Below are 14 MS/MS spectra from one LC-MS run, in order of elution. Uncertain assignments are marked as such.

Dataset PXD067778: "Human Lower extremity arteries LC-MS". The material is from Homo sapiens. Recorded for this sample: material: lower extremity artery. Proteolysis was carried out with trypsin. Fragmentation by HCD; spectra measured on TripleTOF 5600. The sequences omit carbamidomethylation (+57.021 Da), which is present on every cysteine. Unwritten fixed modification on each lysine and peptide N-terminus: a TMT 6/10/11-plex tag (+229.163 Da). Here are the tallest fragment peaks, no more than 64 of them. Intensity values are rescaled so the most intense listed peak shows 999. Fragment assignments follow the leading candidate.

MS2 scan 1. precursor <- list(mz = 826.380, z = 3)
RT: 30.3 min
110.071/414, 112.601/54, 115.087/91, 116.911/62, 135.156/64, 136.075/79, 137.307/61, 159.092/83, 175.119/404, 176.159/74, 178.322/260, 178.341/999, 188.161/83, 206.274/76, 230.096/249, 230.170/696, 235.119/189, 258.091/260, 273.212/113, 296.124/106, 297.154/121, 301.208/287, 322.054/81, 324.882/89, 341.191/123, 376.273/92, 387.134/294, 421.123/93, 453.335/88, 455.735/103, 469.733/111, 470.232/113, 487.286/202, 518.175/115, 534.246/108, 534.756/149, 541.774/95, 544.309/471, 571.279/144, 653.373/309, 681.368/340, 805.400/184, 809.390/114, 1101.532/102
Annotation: 230.170 cleaved tag; 544.309 b3; 110.071 H immonium; 175.119 y1; 681.368 b4; 653.373 a4; 387.134 PCE internal; 301.208 b1; 487.286 b2; 805.400 y6-NH3; 571.279 y4-NH3; 341.191 b4²⁺; 297.154 PAQ internal; 518.175 PCEM internal; 470.232 b6²⁺+i; 273.212 a1; 469.733 b6²⁺; 534.246 b7²⁺; 1101.532 y9-NH3; 421.123 CEM internal; 159.092 W immonium
Sequences that fit:
* AWGHPCEMCPAQPHPCRR with an M+1 precursor [high]

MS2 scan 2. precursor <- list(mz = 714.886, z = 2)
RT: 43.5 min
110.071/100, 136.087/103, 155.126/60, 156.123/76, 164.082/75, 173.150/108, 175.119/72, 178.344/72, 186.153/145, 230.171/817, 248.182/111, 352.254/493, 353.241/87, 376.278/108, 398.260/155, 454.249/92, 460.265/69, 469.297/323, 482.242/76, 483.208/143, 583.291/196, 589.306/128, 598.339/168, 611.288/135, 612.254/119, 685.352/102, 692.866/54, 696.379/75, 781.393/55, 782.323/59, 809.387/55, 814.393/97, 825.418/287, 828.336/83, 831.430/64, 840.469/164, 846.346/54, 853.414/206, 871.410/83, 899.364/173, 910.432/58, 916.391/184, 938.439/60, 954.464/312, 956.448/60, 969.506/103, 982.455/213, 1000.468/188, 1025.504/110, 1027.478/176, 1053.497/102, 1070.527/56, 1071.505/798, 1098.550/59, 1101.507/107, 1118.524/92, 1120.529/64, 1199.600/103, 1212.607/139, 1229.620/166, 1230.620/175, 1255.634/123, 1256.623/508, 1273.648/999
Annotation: 230.171 cleaved tag; 954.464 a6; 982.455 b6; 598.339 y3; 840.469 y5; 589.306 b3; 1025.504 a7; 376.278 y1; 969.506 y6; 1053.497 b7; 460.265 b2; 831.430 b5; 1098.550 y7
Sequences that fit:
* TEELEEAK with a sodium ion in place of a proton (+21.982 Da); the site is not settled [low]

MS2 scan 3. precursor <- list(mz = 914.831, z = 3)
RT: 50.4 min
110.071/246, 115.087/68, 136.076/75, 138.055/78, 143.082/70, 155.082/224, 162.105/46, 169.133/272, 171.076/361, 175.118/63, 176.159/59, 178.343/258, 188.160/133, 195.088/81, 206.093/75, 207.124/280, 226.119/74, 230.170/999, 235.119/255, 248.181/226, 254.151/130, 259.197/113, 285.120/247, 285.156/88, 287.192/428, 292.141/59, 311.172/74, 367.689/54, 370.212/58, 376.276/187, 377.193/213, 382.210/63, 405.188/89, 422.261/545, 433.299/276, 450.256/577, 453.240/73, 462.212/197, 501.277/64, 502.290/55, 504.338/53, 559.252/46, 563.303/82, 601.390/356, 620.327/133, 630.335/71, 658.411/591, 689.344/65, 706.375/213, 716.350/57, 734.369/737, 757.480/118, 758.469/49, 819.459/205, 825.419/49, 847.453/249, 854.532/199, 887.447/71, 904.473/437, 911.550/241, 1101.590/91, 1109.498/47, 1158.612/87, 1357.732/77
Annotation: 230.170 cleaved tag; 734.369 b5; 658.411 y5; 450.256 b2; 422.261 a2; 904.473 b7; 287.192 b1; 171.076 P(+15.99)G internal; 601.390 y4; 207.124 PH-CO internal; 433.299 y2; 235.119 PH internal; 847.453 b6; 285.120 P(+15.99)GN internal; 110.071 H immonium; 911.550 y8; 155.082 GP internal; 706.375 a5; 819.459 a6; 854.532 y7; 462.212 P(+15.99)GPHG internal; 376.276 y1; 620.327 b4; 254.151 GPV internal; 757.480 y6; 259.197 a1; 405.188 P(+15.99)GPH internal; 285.156 GNI internal; 563.303 b3; 195.088 HG internal; 136.076 Y immonium; 226.119 GPA internal; 311.172 GPVG internal; 887.447 b7-NH3; 143.082 AA internal; 115.087 AA-CO internal; 382.210 NIGP internal; 292.141 GPH internal; 504.338 y3
Sequences that fit:
* GYP(+15.99)GNIGPVGAAGAP(+15.99)GPHGPVGPAGK [moderate]

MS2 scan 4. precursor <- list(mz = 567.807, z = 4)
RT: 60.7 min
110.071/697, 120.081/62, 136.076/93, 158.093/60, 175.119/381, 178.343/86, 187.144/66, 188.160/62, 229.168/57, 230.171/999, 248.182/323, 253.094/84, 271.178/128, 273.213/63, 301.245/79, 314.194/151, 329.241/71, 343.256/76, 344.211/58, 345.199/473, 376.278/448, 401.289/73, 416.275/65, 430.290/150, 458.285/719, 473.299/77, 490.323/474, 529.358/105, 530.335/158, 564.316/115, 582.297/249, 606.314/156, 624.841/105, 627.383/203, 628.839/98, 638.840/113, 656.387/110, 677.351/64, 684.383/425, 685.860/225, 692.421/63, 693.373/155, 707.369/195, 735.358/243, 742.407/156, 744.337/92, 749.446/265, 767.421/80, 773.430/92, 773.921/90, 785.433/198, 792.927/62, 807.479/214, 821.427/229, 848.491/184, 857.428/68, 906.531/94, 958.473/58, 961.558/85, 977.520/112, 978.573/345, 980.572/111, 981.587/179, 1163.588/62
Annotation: 230.171 cleaved tag; 458.285 b2; 110.071 H immonium; 490.323 y2; 345.199 b1; 376.278 y1; 684.383 b4; 821.427 b12²⁺; 685.860 y9²⁺; 627.383 y3; 785.433 b5; 707.369 b10²⁺; 742.407 y4; 314.194 y3²⁺; 430.290 a2; 656.387 a4; 628.839 y8²⁺; 253.094 DH internal; 767.421 b5-H2O; 473.299 y2-NH3; 677.351 y9-NH3²⁺; 1163.588 b8; 792.927 y11²⁺
Sequences that fit:
* DLPETLNELHLDHNK with a sodium ion in place of a proton (+21.982 Da) (unlocalised) [high]

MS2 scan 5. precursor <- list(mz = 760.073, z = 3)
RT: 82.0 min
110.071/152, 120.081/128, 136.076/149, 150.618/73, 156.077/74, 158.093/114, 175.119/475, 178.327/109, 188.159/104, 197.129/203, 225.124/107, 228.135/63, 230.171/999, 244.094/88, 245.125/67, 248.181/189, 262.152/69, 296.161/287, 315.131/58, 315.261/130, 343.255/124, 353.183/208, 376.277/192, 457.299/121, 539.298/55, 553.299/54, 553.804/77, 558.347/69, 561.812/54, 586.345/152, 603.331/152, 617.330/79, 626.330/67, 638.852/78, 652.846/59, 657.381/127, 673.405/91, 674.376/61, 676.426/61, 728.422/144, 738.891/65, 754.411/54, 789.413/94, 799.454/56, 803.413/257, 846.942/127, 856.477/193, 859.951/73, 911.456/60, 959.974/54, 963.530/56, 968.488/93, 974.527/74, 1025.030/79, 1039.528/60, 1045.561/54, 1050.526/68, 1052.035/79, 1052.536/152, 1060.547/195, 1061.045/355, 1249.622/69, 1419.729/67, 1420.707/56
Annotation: no ion series assigned
Sequences that fit: unknown

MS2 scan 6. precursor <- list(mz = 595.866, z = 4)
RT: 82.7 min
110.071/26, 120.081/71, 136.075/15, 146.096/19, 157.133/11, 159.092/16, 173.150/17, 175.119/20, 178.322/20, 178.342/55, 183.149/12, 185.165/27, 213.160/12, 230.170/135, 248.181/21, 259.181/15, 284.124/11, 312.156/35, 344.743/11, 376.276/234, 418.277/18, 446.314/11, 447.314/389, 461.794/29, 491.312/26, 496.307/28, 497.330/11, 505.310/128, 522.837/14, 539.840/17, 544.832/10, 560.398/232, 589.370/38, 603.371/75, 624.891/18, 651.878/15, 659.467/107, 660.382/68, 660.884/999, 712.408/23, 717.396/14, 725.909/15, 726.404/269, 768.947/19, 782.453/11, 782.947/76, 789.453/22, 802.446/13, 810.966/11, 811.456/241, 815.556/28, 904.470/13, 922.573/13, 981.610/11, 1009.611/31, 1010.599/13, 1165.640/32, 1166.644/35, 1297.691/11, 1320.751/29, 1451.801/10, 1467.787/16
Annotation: 660.884 b8²⁺; 447.314 y2; 726.404 b9²⁺; 811.456 b11²⁺; 376.276 y1; 560.398 y3; 230.170 cleaved tag; 505.310 b5²⁺; 659.467 y4; 782.947 b10²⁺; 603.371 b7²⁺; 120.081 F immonium; 312.156 PVD internal; 1009.611 b5; 461.794 b4²⁺; 1320.751 b8; 815.556 y6; 496.307 b5-H2O²⁺; 185.165 VL-CO internal; 418.277 b3²⁺; 651.878 b8-H2O²⁺; 717.396 b9-H2O²⁺; 922.573 b4; 802.446 b11-H2O²⁺; 213.160 VL internal; 981.610 a5; 344.743 b2²⁺; 544.832 b6-H2O²⁺; 1451.801 b9
Sequences that fit:
* TKFSSPVDMLGVVLAK with an M+1 precursor [very high]

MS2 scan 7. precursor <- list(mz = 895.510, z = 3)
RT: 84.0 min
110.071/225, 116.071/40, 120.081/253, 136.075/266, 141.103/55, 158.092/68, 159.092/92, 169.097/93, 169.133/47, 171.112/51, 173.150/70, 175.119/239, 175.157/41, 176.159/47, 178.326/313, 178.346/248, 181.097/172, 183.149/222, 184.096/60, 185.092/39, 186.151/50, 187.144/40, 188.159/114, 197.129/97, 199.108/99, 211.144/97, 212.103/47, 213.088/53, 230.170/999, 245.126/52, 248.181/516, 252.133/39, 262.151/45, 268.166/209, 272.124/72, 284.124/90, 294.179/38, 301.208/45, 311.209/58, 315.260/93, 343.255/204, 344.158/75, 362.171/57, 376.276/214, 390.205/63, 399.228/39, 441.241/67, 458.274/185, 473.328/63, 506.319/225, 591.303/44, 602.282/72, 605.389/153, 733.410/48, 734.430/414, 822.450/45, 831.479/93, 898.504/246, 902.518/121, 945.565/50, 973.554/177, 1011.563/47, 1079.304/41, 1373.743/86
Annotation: 230.170 cleaved tag; 734.430 b4; 136.075 Y immonium; 898.504 y8; 175.119 y1; 506.319 b2; 268.166 PLG internal; 343.255 b1; 458.274 y4; 973.554 b7; 605.389 b3; 902.518 b6; 831.479 b5; 315.260 a1; 344.158 PTY-H2O internal; 158.092 y1-NH3; 441.241 y4-NH3; 362.171 PTY internal; 245.126 y2-NH3; 945.565 a7; 262.151 y2
Sequences that fit:
* LYVEPAAPLGAPTYIPTLEPVSR with an M+1 precursor [high]

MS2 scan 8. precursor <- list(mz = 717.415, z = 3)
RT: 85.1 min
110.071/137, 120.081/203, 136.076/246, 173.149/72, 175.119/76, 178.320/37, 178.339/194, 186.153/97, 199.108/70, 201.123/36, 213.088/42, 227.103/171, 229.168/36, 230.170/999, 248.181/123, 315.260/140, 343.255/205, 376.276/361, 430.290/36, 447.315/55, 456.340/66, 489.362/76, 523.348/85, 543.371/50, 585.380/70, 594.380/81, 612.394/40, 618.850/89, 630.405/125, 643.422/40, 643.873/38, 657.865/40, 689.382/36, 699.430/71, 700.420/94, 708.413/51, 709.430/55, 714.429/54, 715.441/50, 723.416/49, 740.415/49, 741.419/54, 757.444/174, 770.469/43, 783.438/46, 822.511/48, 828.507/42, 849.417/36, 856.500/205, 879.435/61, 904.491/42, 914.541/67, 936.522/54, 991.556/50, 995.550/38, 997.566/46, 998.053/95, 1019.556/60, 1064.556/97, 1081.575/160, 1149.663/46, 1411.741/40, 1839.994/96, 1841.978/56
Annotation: no ion series assigned
Sequences that fit: unknown

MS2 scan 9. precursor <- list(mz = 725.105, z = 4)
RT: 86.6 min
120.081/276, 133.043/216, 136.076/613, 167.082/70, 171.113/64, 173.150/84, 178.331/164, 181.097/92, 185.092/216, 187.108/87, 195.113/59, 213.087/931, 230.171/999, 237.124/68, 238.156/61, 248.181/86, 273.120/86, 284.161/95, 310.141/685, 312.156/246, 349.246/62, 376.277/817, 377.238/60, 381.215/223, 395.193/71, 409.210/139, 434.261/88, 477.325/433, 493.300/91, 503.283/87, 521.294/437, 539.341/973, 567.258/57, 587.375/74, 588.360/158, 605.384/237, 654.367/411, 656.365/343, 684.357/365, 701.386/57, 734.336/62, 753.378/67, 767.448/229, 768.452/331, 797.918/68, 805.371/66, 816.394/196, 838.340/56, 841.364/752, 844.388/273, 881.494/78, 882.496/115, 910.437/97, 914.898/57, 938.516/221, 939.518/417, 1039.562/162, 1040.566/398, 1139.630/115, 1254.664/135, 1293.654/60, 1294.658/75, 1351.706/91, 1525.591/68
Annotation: 230.171 cleaved tag; 376.277 y1; 136.076 Y immonium; 521.294 b3; 477.325 y2; 684.357 b4; 656.365 a4; 768.452 y4; 120.081 F immonium; 844.388 b5; 605.384 y3; 938.516 y6-H2O; 133.043 C(cam) immonium; 816.394 a5; 588.360 y3-NH3; 493.300 a3; 434.261 b2; 503.283 b3-H2O; 587.375 y3-H2O; 797.918 y12²⁺; 349.246 a1; 377.238 b1
Sequences that fit:
* FGSYCPTTCGIADFLSTYQTK with a sodium ion in place of a proton (+21.982 Da); the site is not settled [high]

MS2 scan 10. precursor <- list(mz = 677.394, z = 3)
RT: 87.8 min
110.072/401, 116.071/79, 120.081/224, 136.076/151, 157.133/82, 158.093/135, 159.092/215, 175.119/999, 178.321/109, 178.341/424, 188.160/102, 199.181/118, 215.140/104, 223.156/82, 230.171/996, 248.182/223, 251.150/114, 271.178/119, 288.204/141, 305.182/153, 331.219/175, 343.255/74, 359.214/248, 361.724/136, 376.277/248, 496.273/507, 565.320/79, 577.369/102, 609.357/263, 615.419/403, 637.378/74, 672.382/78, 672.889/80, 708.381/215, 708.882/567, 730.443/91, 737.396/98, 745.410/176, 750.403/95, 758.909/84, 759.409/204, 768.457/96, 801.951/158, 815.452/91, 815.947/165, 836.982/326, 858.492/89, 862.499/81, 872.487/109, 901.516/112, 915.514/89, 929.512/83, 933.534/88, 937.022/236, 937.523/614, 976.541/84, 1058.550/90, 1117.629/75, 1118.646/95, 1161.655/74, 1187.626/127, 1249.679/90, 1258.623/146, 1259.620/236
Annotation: no ion series assigned
Sequences that fit: unknown

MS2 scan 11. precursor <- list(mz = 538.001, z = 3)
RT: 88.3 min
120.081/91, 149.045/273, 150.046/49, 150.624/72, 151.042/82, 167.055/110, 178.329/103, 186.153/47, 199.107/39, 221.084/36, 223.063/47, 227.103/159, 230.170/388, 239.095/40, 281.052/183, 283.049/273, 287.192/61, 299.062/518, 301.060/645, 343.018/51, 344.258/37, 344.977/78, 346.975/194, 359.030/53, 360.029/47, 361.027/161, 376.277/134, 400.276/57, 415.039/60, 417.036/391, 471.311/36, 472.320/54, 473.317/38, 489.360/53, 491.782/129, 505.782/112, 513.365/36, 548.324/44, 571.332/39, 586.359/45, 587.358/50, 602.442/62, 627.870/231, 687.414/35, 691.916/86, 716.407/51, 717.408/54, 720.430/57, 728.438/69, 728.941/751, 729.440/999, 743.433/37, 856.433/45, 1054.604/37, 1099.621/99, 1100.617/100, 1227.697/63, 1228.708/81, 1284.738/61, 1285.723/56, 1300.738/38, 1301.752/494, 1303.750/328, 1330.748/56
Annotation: 230.170 cleaved tag; 376.277 y1; 1100.617 y7+i; 1099.621 y7; 120.081 F immonium; 602.442 y3; 287.192 b1; 400.276 b2; 489.360 y2; 513.365 b3
Sequences that fit:
* GLLQAFELLK + a sodium ion in place of a proton (+21.982 Da) (site open) [low]

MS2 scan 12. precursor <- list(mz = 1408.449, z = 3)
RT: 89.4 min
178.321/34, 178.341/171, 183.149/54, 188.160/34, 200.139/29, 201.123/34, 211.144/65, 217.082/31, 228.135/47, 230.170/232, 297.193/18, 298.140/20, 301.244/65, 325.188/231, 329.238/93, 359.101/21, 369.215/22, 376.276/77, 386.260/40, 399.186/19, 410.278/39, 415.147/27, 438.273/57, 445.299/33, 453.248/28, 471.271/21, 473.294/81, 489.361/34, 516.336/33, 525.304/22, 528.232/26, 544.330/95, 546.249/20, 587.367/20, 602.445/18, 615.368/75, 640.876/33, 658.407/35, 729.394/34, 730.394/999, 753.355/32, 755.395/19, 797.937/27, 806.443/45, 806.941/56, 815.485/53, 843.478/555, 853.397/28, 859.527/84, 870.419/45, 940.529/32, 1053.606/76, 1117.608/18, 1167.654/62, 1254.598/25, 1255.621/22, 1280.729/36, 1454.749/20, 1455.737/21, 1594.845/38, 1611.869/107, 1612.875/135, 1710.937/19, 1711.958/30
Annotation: 730.394 b6; 843.478 b7; 230.170 cleaved tag; 325.188 PIN internal; 1612.875 y12+i; 1611.869 y12; 544.330 b4; 329.238 b1; 859.527 y5; 473.294 b3; 376.276 y1; 1053.606 b9; 615.368 b5; 211.144 IP internal; 301.244 a1; 1167.654 b10; 438.273 IPIN internal; 806.941 y12²⁺+i; 183.149 IP-CO internal; 815.485 a7; 228.135 IN internal; 806.443 y12²⁺; 386.260 b2; 1594.845 y12-NH3; 1280.729 b11; 489.361 y2; 201.123 IS internal; 516.336 a4; 445.299 a3; 940.529 b8; 217.082 SE internal; 200.139 IN-CO internal; 797.937 y12-NH3²⁺; 525.304 PINIS internal; 587.367 a5; 1710.937 y13; 602.445 y3; 1117.608 y7
Sequences that fit:
* VGSAADIPINISETDLSLLTATVVPPSGREEPCLLK with an M+2 precursor [very high]

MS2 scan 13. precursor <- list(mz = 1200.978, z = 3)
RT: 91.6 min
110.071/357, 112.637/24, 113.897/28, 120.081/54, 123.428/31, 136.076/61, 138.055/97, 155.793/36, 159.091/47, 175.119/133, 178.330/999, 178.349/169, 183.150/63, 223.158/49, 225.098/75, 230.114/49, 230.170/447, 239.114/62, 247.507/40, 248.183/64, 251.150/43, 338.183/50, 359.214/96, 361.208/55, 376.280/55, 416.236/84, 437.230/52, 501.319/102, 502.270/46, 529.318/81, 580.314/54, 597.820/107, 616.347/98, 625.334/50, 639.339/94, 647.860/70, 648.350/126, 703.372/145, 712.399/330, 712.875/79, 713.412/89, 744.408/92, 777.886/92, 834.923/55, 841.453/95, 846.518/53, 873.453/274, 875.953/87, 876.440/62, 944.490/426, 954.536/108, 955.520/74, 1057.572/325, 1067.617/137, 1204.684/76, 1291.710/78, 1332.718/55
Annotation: 230.170 cleaved tag; 944.490 b7; 110.071 H immonium; 712.399 y7; 1057.572 b8; 873.453 b6; 703.372 b11-H2O²⁺; 1067.617 y10; 175.119 y1; 648.350 b10²⁺; 954.536 y9; 597.820 b9²⁺; 501.319 a3; 616.347 b4; 359.214 b1; 841.453 y8; 639.339 b10-H2O²⁺; 777.886 b12²⁺; 744.408 b5; 875.953 b14-H2O²⁺; 416.236 b2; 529.318 b3; 1291.710 y12; 1204.684 y11; 225.098 SH internal; 239.114 HT internal; 876.440 b14-NH3²⁺; 338.183 ISH internal; 230.114 TQ internal; 502.270 y5; 251.150 LH internal
Sequences that fit:
* EGISQEALHTQMLTAVQEISHLIEPLANAAR with an M+1 precursor [very high]

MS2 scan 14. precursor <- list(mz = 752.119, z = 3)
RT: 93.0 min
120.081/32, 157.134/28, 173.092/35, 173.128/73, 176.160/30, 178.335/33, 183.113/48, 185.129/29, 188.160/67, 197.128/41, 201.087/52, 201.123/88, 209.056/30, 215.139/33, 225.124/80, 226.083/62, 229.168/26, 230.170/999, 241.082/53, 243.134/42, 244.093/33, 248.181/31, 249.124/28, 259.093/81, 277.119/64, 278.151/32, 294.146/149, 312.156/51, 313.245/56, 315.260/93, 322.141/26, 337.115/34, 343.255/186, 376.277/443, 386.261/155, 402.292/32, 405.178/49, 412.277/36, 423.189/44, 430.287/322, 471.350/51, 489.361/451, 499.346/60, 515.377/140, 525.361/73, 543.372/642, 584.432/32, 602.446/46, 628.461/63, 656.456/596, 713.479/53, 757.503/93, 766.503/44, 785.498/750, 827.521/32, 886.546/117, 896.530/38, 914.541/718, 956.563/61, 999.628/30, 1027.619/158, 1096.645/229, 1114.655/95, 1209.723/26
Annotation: 230.170 cleaved tag; 785.498 b5; 914.541 b6; 543.372 b3; 656.456 b4; 489.361 y2; 376.277 y1; 430.287 b2; 1096.645 b8-H2O; 343.255 b1; 1027.619 b7; 515.377 a3; 886.546 a6; 1114.655 b8; 757.503 a5; 315.260 a1; 201.123 SL internal; 259.093 EE internal; 225.124 LE-H2O internal; 173.128 SL-CO internal; 525.361 b3-H2O; 628.461 a4; 226.083 N(-17.03)Q internal; 956.563 y6; 241.082 EE-H2O internal; 713.479 y4-NH3; 201.087 AE internal; 471.350 y2-H2O; 183.113 SL-H2O internal; 602.446 y3; 243.134 LE internal; 896.530 b6-H2O; 412.277 b2-H2O; 173.092 AE-CO internal; 215.139 LE-CO internal; 827.521 y5; 584.432 y3-H2O; 402.292 a2; 999.628 a7; 185.129 LA internal; 157.134 LA-CO internal; 1209.723 b9-H2O
Sequences that fit:
* LSLLEELSLAEN(-17.03)QLLK [low]
* LSLLEELSLAENQ(-17.03)LLK [very low]
Positional isomers that this scan does not fully resolve.